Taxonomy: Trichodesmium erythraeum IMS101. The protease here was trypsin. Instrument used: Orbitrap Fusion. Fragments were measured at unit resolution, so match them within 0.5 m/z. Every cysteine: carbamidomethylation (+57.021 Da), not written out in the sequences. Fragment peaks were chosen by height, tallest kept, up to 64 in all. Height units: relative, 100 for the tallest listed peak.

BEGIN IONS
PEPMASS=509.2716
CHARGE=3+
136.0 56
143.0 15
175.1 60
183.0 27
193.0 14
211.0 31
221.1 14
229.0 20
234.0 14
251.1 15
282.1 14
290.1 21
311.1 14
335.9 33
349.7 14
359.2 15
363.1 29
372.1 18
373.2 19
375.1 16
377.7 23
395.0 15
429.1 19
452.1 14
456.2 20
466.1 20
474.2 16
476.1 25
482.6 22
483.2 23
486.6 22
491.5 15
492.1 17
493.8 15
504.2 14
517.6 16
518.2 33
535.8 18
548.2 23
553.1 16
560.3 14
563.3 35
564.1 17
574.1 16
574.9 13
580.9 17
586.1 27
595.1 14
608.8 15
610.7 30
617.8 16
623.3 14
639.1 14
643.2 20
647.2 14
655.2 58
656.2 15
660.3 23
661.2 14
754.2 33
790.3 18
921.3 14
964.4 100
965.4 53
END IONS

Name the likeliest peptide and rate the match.
LDYGLPLVHLDDR, high

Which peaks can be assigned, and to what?
imm Y: 136.0
y1: 175.1
b2-18: 211.0
b2: 229.0
y2: 290.1
y6^2 or b7-18^2: 377.7
y8^2: 483.2
y4: 518.2
y5: 655.2
y5 isotope: 656.2
y6: 754.2
y8: 964.4
y8 isotope: 965.4